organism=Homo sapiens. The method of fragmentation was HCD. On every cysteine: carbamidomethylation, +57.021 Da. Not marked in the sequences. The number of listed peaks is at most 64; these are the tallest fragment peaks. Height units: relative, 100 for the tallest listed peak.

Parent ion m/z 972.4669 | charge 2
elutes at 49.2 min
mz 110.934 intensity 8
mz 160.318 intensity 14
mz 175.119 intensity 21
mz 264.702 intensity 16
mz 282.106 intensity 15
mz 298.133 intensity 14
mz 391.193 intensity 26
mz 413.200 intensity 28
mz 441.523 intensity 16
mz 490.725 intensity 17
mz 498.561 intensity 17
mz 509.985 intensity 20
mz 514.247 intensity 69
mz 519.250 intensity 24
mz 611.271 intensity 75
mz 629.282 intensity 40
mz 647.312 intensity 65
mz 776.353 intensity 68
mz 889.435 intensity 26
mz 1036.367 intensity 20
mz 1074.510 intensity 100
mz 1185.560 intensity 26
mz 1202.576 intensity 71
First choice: [-17.0265]-QSTLTDIQGQIEQQSER (0.99)
Mods: cyclisation to pyroglutamate on the N-terminus
Elemental formula: C79H130N24O33
Monoisotopic mass: 1942.9232 Da
Intensity explained: 82%
From protein: Beta-taxilin (TXLNB, Q8N3L3)
Residues: 251-267
Organism: Homo sapiens
Precursor neutral mass: 1942.919 Da
Residues the ladder does not order: Q1-L4, G9-Q10, S15-E16
Explained peaks:
ion	m/z
y1	175.119
b3-H2O	282.106
y3	391.193
b4	413.200
b5	514.247
y4	519.250
b6-H2O	611.271
b6	629.282
y5	647.312
y6	776.353
y7	889.435
y9	1074.510
y10-NH3	1185.560
y10	1202.576